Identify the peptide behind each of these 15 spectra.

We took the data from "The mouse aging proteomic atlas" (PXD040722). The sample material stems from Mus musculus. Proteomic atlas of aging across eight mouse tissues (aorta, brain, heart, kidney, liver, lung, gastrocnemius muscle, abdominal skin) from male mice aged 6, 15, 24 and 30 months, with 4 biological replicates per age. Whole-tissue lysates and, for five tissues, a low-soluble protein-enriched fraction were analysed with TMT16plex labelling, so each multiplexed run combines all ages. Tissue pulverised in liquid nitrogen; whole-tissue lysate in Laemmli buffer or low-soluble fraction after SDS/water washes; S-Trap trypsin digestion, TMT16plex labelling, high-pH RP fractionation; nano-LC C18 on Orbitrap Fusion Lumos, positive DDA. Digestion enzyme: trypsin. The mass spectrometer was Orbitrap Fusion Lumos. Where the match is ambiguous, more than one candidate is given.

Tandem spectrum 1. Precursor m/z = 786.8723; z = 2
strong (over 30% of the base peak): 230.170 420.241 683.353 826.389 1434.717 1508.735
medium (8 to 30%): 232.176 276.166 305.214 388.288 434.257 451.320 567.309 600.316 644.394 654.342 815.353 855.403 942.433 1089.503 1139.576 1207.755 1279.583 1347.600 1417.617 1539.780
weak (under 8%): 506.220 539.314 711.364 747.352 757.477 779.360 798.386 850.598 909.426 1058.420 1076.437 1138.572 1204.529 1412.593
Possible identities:
  [+304.2071]-DFSGDM[+15.9949]C[+45.9877]K[+304.2071] (prob. 0.90)
Annotated peaks:
305.214 cleaved tag
420.241 b1
451.320 y1
539.314 a2
567.309 b2
600.316 y2
654.342 b3
683.353 y3-CH4SO
711.364 b4
747.352 y3
798.386 y4-CH4SO
826.389 b5
855.403 y5-CH4SO
909.426 b6-CH4SO
942.433 y6-CH4SO
1058.420 b7-CH4SO
1089.503 y7-CH4SO

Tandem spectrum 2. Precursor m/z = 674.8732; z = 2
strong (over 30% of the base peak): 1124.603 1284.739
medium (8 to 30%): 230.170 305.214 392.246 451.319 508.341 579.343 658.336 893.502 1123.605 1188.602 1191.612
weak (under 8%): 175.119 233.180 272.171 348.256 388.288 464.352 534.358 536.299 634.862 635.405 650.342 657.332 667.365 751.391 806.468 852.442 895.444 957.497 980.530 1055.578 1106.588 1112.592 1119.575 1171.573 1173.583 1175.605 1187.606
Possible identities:
  [+304.2071]-SSGNTM[+15.9949]K[+304.2071] (prob. 0.90)
Matched intensity: 20%
Bonds covered: 5 of 6
Residues whose order the peaks leave open: S2-G3
Annotated peaks:
305.214 cleaved tag
392.246 b1
451.319 y1
534.358 y2-CH4SO
536.299 b3
635.405 y3-CH4SO
650.342 b4
751.391 b5
806.468 y5-CH4SO
893.502 y6-CH4SO
957.497 y6

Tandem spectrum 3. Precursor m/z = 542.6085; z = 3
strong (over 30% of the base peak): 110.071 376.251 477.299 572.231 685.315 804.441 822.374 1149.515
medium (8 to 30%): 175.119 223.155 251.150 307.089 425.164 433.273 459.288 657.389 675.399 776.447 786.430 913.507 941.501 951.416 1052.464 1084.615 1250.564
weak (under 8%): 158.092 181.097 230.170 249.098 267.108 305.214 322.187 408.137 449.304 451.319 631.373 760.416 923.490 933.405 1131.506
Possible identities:
  [+304.2071]-ATPTEHLFTC[+45.9877]R (prob. 0.90)
Annotated peaks:
110.071 immonium H
158.092 y1-NH3
175.119 y1
223.155 int HL-CO
249.098 int EH-H2O
251.150 int HL
267.108 int EH
305.214 cleaved tag
307.089 y2-NH3
376.251 b1
408.137 y3-NH3
425.164 y3
449.304 a2
459.288 b2-H2O
477.299 b2
572.231 y4
657.389 b4-H2O
675.399 b4
685.315 y5
776.447 a5
786.430 b5-H2O
804.441 b5
822.374 y6
913.507 a6
923.490 b6-H2O
933.405 y7-H2O
941.501 b6
951.416 y7
1052.464 y8
1131.506 y9-H2O
1149.515 y9
1250.564 y10

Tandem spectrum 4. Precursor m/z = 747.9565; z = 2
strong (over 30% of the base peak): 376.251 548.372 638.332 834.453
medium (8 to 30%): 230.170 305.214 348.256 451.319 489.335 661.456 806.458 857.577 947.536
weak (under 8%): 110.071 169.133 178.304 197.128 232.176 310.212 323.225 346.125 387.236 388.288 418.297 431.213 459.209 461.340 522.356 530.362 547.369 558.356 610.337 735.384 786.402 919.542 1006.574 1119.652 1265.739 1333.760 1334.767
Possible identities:
  [+304.2071]-ALC[+45.9877]PVIPK[+304.2071] (prob. 0.90)
Annotated peaks:
169.133 int PV-CO
197.128 int PV
305.214 cleaved tag
310.212 int PVI
346.125 int C[+45.9877]PV
348.256 a1
376.251 b1
451.319 y1
459.209 int LC[+45.9877]PV
461.340 a2
489.335 b2
530.362 y2-H2O
548.372 y2
610.337 a3
638.332 b3
661.456 y3
735.384 b4
806.458 a5
834.453 b5
857.577 y5
919.542 a6
947.536 b6
1006.574 y6
1119.652 y7

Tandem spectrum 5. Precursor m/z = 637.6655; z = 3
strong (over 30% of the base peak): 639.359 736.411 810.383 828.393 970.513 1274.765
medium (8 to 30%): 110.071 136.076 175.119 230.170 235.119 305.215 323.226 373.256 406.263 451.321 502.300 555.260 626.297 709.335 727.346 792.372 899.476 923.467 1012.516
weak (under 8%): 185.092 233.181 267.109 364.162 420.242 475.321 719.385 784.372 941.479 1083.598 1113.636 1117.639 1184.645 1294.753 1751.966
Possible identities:
  [+304.2071]-TC[+45.9877]ATTIAYPHEVVR (prob. 0.90)
Annotated peaks:
110.071 immonium H
136.076 immonium Y
175.119 y1
235.119 int PH
267.109 int HE
305.215 cleaved tag
364.162 int PHE
373.256 y3
406.263 b1
502.300 y4
555.260 b2
626.297 b3
639.359 y5
709.335 b4-H2O
719.385 y6-NH3
727.346 b4
736.411 y6
810.383 b5-H2O
828.393 b5
899.476 y7
923.467 b6-H2O
941.479 b6
970.513 y8
1012.516 b7
1083.598 y9
1184.645 y10

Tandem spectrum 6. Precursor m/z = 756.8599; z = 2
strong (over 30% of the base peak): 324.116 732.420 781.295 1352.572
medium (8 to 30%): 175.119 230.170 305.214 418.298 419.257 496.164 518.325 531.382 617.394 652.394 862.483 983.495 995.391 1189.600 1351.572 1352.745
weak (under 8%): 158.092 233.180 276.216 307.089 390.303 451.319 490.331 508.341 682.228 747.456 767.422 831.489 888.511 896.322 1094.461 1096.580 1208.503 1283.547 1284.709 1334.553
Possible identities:
  [+304.2071]-NVVDVGEGDC[+45.9877]R (prob. 0.90)
Annotated peaks:
158.092 y1-NH3
175.119 y1
305.214 cleaved tag
307.089 y2-NH3
324.116 y2
419.257 b1
490.331 a2
496.164 y4
518.325 b2
617.394 b3
682.228 y6
732.420 b4
781.295 y7
831.489 b5
888.511 b6
896.322 y8
995.391 y9
1094.461 y10
1189.600 b9

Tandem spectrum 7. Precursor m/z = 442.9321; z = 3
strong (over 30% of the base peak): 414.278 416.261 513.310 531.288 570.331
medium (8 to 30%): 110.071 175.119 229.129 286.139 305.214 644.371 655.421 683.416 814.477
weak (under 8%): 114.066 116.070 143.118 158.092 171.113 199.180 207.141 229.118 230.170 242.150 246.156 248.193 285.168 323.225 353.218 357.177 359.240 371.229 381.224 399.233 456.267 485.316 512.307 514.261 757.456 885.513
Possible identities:
  [+304.2071]-HAGLLDGLAR (prob. 0.99)
Matched intensity: 96%
Bonds covered: 9 of 9
Residues whose order the peaks leave open: none
Annotated peaks:
110.071 immonium H
143.118 int GL-CO
158.092 y1-NH3
171.113 int GL
175.119 y1
229.118 int LD
229.129 y2-NH3
242.150 int AGL
246.156 y2
286.139 int LDG
305.214 cleaved tag
357.177 int DGLA
359.240 y3
399.233 y4-NH3
414.278 a1
416.261 y4
456.267 b6++
485.316 a2
513.310 b2
514.261 y5-NH3
531.288 y5
570.331 b3
644.371 y6
655.421 a4
683.416 b4
757.456 y7
814.477 y8
885.513 y9

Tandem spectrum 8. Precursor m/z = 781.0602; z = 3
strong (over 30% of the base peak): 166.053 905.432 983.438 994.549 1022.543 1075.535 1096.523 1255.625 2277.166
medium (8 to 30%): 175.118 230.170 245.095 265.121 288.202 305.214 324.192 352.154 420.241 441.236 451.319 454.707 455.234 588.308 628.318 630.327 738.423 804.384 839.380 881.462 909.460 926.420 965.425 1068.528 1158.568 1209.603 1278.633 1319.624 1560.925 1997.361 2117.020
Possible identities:
  [+304.2071]-ARDC[+45.9877]LIPM[+15.9949]GITSENVAER (prob. 0.90)
Annotated peaks:
175.118 y1
305.214 cleaved tag
324.192 b3++
455.234 b5++
588.308 y5
804.384 y7
839.380 y15-NH3++
881.462 a5
905.432 y8
909.460 b5
994.549 a6
1022.543 b6
1075.535 y10
1158.568 y11-CH4SO
1255.625 y12-CH4SO
1319.624 y12

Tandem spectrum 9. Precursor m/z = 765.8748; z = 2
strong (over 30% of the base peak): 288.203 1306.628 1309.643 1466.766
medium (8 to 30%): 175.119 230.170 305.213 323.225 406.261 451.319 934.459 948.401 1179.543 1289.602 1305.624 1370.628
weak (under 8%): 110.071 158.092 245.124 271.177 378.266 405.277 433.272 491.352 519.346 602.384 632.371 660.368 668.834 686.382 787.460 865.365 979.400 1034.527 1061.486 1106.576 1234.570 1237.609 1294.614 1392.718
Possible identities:
  [+304.2071]-TLM[+15.9949]GQC[+45.9877]QDLR (prob. 0.90)
Annotated peaks:
158.092 y1-NH3
175.119 y1
271.177 y2-NH3
288.203 y2
305.213 cleaved tag
378.266 a1
406.261 b1
491.352 a2
519.346 b2
602.384 b3-CH4SO
787.460 b5-CH4SO
865.365 y7
948.401 y8-CH4SO
1061.486 y9-CH4SO
1179.543 b8-CH4SO

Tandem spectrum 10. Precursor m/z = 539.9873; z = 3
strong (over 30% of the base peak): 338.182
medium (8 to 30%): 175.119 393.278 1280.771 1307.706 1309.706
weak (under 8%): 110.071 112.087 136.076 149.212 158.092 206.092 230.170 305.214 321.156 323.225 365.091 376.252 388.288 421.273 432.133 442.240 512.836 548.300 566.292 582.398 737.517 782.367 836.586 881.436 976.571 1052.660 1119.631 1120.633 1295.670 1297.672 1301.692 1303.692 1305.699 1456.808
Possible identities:
  [+304.2071]-K[+304.2071]VSEIDYR (prob. 0.99)
Matched intensity: 60%
Bonds covered: 5 of 7
Residues whose order the peaks leave open: S3-E4, I5-D6
Annotated peaks:
112.087 immonium R-NH3
136.076 immonium Y
158.092 y1-NH3
175.119 y1
305.214 cleaved tag
321.156 y2-NH3
338.182 y2
566.292 y4
737.517 b1
782.367 y6
836.586 b2
881.436 y7
1052.660 b4
1280.771 b6

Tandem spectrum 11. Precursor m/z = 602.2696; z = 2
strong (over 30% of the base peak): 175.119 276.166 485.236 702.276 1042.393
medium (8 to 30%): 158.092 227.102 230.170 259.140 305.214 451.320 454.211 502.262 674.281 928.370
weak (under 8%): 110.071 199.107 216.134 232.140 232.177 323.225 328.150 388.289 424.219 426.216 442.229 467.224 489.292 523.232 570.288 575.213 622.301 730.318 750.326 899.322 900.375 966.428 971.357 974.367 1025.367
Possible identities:
  [+304.2071]-C[+45.9877]C[+45.9877]VPETR (prob. 0.90)
Annotated peaks:
158.092 y1-NH3
175.119 y1
199.107 int PE-CO
227.102 int PE
259.140 y2-NH3
276.166 y2
305.214 cleaved tag
328.150 int PET
426.216 a1
454.211 b1
485.236 y4-NH3
502.262 y4
575.213 a2
674.281 a3
702.276 b3
750.326 y6
900.375 a5
928.370 b5

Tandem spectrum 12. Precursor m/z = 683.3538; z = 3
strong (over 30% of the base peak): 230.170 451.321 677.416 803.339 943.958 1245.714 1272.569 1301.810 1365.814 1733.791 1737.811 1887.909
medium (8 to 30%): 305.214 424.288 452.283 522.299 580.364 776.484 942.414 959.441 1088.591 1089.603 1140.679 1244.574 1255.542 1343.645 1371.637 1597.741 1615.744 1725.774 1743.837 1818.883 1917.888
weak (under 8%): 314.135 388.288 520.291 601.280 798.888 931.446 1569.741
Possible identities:
  [+304.2071]-FC[+45.9877]SDRPSEVPEK[+304.2071] (prob. 0.90)
Annotated peaks:
305.214 cleaved tag
314.135 int PSE
424.288 a1
451.321 y1
452.283 b1
580.364 y2
601.280 b2
677.416 y3
776.484 y4
798.888 y11++
803.339 b4
931.446 a5
942.414 b5-NH3
959.441 b5
1089.603 y7
1244.574 a8
1245.714 y8
1255.542 b8-NH3
1272.569 b8
1343.645 a9
1371.637 b9
1569.741 a11
1597.741 b11

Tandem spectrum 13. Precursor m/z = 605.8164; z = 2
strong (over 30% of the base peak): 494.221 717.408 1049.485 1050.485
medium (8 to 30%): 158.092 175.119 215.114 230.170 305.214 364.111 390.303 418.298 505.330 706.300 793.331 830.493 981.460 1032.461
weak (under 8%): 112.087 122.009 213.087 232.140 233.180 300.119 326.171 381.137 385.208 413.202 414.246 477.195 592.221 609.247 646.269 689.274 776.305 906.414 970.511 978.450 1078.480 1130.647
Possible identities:
  [+304.2071]-ISPDLC[+45.9877]GR (prob. 0.90)
Annotated peaks:
112.087 immonium R-NH3
158.092 y1-NH3
175.119 y1
213.087 int PD
215.114 y2-NH3
232.140 y2
300.119 int SPD
305.214 cleaved tag
326.171 int PDL
364.111 y3-NH3
381.137 y3
390.303 a1
413.202 int SPDL
418.298 b1
477.195 y4-NH3
494.221 y4
505.330 b2
592.221 y5-NH3
609.247 y5
689.274 y6-NH3
706.300 y6
717.408 b4
776.305 y7-NH3
793.331 y7
830.493 b5

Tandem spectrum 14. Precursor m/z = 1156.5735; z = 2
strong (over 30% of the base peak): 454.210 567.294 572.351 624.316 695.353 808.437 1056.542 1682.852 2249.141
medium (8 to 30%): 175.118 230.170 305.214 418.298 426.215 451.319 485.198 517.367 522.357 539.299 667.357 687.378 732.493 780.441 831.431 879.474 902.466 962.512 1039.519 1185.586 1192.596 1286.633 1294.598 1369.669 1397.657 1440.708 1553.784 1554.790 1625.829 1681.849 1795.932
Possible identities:
  [+304.2071]-C[+45.9877]IGAIAM[+15.9949]TEPGAGSDLQGVR (prob. 0.90)
Annotated peaks:
175.118 y1
305.214 cleaved tag
426.215 a1
454.210 b1
485.198 int PGAGSD
539.299 a2
567.294 b2
572.351 y5
624.316 b3
667.357 a4
687.378 y6
695.353 b4
780.441 a5
808.437 b5
831.431 y8
879.474 b6
902.466 y9
962.512 b7-CH4SO
1039.519 y11-NH3
1056.542 y11
1185.586 y12
1192.596 b9-CH4SO
1286.633 y13
1369.669 y14-CH4SO
1440.708 y15-CH4SO
1553.784 y16-CH4SO
1681.849 y18-CH4SO

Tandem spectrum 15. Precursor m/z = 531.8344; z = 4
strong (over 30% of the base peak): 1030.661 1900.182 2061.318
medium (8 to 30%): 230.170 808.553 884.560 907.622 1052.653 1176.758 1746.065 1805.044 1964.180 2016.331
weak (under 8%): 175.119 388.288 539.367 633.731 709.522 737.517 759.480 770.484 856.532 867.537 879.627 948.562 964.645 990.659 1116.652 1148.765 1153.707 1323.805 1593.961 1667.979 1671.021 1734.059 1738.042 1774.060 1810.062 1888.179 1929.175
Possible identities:
  [+304.2071]-K[+304.2071]AVTPAPPM[+15.9949]K[+304.2071]R (prob. 0.99)
Matched intensity: 28%
Bonds covered: 6 of 10
Residues whose order the peaks leave open: P5-A6, P7-K10
Annotated peaks:
175.119 y1
709.522 a1
737.517 b1
808.553 b2
879.627 a3
884.560 y5-CH4SO
907.622 b3
948.562 y5
990.659 b4-H2O
1052.653 y7-CH4SO
1116.652 y7
1148.765 a6
1153.707 y8-CH4SO
1176.758 b6
1323.805 y10-CH4SO